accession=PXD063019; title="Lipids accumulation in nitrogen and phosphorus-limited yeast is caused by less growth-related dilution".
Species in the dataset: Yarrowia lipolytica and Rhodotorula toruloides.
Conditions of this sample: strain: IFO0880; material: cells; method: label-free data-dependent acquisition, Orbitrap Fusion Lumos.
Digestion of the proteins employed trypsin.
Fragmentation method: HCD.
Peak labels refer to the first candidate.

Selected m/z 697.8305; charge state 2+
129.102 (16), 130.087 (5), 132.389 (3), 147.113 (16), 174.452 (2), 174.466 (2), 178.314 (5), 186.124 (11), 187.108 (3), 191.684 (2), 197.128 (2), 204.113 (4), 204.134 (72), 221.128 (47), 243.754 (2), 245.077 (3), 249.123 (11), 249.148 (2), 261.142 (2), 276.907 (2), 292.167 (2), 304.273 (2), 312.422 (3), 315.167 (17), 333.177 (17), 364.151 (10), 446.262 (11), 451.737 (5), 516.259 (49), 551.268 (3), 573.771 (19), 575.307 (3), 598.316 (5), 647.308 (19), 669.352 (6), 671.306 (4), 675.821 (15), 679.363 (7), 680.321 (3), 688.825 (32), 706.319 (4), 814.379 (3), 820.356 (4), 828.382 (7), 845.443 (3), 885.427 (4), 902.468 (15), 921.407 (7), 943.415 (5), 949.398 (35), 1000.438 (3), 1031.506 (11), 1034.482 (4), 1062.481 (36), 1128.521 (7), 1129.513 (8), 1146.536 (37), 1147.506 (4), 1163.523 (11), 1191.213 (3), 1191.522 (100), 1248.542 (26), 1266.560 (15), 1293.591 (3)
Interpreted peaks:
m/z 147.113: y1 +K
m/z 204.134: y2 +G
m/z 333.177: y3 +E
m/z 446.262: y4 +L
m/z 575.307: y5 +E
m/z 845.443: y7 +RN
m/z 902.468: y8 +G
m/z 451.737: y8++
m/z 1031.506: y9 +E
m/z 516.259: y9++
m/z 1146.536: y10 +D
m/z 573.771: y10++
m/z 1293.591: y11 +F
m/z 647.308: y11++
m/z 249.123: b2 +TF
m/z 364.151: b3 +D
m/z 706.319: b6 +EGR
m/z 820.356: b7 +N
m/z 949.398: b8 +E
m/z 1062.481: b9 +L
m/z 1191.522: b10 +E
m/z 1248.542: b11 +G
m/z 129.102: y1-H2O
m/z 130.087: y1-NH3
m/z 186.124: y2-H2O
m/z 187.108: y2-NH3
m/z 315.167: y3-H2O
m/z 1128.521: y10-H2O
m/z 1129.513: y10-NH3
m/z 221.128: a2
m/z 921.407: a8
m/z 1034.482: a9
m/z 1163.523: a10
m/z 688.825: precursor-H2O++
m/z 245.077: DE internal
Putative peptide: TFDEGRNELEGK - almost certain
Theoretical neutral mass: 1393.6474 Da
Mass error: -0.7 ppm
Explained intensity: 85%
Measured neutral mass: 1393.646 Da